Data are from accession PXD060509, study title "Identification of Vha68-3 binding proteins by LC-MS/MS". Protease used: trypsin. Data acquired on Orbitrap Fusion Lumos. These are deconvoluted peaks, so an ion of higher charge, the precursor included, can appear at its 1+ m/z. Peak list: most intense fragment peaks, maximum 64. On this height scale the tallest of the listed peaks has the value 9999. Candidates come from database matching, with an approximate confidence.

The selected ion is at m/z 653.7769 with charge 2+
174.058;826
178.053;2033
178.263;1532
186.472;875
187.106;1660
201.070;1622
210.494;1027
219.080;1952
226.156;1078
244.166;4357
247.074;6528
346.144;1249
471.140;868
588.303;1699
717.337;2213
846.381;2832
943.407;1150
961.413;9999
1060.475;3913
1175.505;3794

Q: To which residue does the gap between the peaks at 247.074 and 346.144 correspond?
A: That is a gap of 99.070, so it matches valine (V) (residue mass 99.068).

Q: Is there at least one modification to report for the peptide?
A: No, none to report.

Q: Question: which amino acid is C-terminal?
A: K (lysine).

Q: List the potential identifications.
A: MDVDEEDSAAPK
Probability: 99%
Alternative assignments: none close

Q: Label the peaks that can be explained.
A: 219.080 -> a_2; 226.156 -> y_2-H2O; 244.166 -> y_2; 247.074 -> b_2; 346.144 -> b_3; 588.303 -> y_6; 717.337 -> y_7; 846.381 -> y_8; 943.407 -> y_9-H2O; 961.413 -> y_9; 1060.475 -> y_10; 1175.505 -> y_11

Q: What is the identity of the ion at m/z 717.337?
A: The ion at m/z 717.337 is y_7, corresponding to the last 7 residues (EDSAAPK), charge 1+.

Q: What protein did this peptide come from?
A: Uncharacterized protein, isoform C (Dmel\CG30122, E1JGL8), residues 219 to 230 (other genes whose proteins hold it: 3).

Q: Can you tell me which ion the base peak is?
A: The ion observed at m/z 961.413 is y_9. It represents the last 9 residues (DEEDSAAPK), charge 1+.